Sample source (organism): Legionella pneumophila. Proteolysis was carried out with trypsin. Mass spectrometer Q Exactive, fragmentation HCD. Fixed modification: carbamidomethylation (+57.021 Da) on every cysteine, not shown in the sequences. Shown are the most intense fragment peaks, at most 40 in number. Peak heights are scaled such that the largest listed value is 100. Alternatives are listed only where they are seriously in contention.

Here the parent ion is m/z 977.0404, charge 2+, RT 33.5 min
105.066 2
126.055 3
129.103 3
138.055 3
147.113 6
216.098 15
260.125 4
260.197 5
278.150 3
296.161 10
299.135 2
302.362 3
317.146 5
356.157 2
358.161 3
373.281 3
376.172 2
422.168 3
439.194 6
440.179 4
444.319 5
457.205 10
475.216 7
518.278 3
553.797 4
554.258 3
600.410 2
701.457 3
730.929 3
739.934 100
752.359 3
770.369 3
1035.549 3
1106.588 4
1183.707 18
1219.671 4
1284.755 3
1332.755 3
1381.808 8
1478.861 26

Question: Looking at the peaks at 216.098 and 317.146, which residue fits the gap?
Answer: The observed gap, 101.048, agrees with the residue mass of threonine (T), 101.048.

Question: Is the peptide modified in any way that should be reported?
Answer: No modification to report.

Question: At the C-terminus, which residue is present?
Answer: Lysine, i.e. K.

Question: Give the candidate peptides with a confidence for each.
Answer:
1. SQTGTPPTPSGQITGVALLK (99%)

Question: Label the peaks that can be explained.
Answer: y(1)-H2O at 129.103, y(1) at 147.113, b(2) at 216.098, int(TGT) at 260.125, y(2) at 260.197, int(TPP-H2O) at 278.150, int(TPP) at 296.161, b(3)-H2O at 299.135, b(3) at 317.146, b(4)-H2O at 356.157, y(3) at 373.281, y(4) at 444.319, b(5)-H2O at 457.205, b(5) at 475.216, b(6)-H2O at 554.258, y(6) at 600.410, y(7) at 701.457, y(15)-H2O^2 at 730.929, y(15)^2 at 739.934, b(8)-H2O at 752.359, b(8) at 770.369, y(12) at 1183.707, y(13) at 1284.755, y(14) at 1381.808, y(15) at 1478.861

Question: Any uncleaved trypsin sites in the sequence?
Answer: The peptide contains none.

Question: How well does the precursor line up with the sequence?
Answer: Theoretical m/z 977.0362; mass error +4.3 ppm.

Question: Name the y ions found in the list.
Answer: y1, y2, y3, y4, y6, y7, y12, y13, y14 and y15.